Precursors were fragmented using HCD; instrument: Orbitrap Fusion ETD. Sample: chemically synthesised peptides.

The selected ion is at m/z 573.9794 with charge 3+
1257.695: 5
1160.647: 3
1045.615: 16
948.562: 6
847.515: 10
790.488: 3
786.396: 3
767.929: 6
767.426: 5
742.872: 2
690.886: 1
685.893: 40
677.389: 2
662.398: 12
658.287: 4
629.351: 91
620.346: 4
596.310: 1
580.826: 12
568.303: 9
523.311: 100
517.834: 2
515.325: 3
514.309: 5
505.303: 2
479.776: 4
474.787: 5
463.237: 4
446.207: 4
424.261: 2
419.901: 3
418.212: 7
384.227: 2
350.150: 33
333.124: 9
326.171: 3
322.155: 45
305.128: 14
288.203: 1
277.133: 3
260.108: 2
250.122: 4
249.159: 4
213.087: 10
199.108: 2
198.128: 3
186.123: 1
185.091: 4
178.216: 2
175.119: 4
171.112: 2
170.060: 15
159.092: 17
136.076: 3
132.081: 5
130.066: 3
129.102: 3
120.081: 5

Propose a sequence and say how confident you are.
1. WYIPDPTGKFNLIR (99%)

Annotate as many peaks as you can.
Imm-F = 120.081, Imm-Y = 136.076, Imm-W = 159.092, PT-CO internal = 171.112, y1 = 175.119, PD-CO internal = 185.091, GK internal = 186.123, PT internal = 199.108, PD internal = 213.087, y2 = 288.203, a2 = 322.155, IPD internal = 326.171, b2 = 350.150, PTGK internal = 384.227, y11+++ = 419.901, y7++ = 424.261, b3 = 463.237, y8++ = 474.787, y9-H2O++ = 514.309, y4 = 515.325, y9++ = 523.311, precursor-NH3+++ = 568.303, y10++ = 580.826, PDPTGK internal = 596.310, y11-H2O++ = 620.346, y11++ = 629.351, y5 = 662.398, y12++ = 685.893, y13++ = 767.426, y13++ 13C = 767.929, y6 = 790.488, y7 = 847.515, y8 = 948.562, y9 = 1045.615, y10 = 1160.647, y11 = 1257.695